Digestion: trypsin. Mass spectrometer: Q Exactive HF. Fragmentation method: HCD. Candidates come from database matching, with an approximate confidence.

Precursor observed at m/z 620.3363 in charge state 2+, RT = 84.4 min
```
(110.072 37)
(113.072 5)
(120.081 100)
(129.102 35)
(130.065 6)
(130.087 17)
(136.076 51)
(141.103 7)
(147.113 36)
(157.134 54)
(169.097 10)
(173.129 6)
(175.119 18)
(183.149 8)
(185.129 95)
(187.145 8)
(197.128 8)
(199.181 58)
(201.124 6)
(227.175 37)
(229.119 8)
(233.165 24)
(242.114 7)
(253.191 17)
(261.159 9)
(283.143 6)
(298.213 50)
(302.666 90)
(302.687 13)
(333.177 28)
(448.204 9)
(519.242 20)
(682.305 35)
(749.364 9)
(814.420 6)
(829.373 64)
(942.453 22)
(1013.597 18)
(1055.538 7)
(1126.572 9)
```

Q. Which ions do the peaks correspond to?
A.
120.08 imm(F)
185.13 b2
829.37 y7
199.18 int. LL-CO
157.13 a2
136.08 imm(Y)
298.21 b3
227.18 int. LL
147.11 y1
129.10 y1-H2O
682.31 y6
333.18 y3
233.17 int. LF-CO
942.45 y8
519.24 y5
130.09 y1-NH3
261.16 int. LF
448.20 y4
1126.57 y10
1055.54 y9

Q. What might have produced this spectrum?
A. IALLFYADGEK (99%)

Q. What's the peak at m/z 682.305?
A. Peak m/z 682.305 -> y6: the last 6 residues (YADGEK), charge 1+.

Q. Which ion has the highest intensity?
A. m/z 120.081 is due to imm(F), that is, the immonium ion of phenylalanine.

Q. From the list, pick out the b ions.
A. b2 and b3.